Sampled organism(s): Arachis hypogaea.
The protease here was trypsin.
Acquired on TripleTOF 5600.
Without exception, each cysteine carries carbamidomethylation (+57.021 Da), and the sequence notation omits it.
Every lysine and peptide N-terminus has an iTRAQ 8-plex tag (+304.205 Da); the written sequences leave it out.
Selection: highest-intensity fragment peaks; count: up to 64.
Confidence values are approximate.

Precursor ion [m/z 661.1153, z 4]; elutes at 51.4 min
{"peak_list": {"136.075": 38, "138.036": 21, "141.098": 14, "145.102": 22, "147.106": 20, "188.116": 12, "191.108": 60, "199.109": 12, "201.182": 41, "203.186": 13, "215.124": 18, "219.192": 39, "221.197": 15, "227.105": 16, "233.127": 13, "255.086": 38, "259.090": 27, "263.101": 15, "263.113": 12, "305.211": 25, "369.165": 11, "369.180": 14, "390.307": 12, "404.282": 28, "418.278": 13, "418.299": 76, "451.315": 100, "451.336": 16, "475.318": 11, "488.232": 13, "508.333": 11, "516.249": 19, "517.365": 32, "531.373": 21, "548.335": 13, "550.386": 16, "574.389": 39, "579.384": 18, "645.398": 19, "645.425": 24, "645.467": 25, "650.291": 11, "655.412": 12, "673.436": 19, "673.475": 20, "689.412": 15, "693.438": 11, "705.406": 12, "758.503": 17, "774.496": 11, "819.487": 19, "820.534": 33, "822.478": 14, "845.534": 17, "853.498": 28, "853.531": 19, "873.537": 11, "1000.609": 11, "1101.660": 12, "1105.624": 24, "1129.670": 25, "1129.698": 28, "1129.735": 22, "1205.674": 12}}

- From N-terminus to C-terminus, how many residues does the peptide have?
  A total of 18 residues.

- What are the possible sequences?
  LLNIN[Deamidated]ANFISDEGIEELK (prob. 0.85); alternatively LLNINAN[Deamidated]FISDEGIEELK (prob. 0.15)
These differ only in where the modification sits.

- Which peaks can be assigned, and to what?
  tag ion (305.211), a(1) (390.307), b(1) (418.299), y(1) (451.315), b(2) (531.373), b(3) (645.425), y(3) (693.438), b(4) (758.503), y(4) (822.478), a(5) (845.534), b(5) (873.537), b(8) (1205.674)

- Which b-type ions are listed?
  b1, b2, b3, b4, b5 and b8.

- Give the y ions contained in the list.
  y1, y3 and y4.

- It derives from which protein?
  WPP domain-containing protein (Ahy_B02g059146, A0A445AG80), residues 471 to 488; the same sequence is also encoded elsewhere (other genes: 2).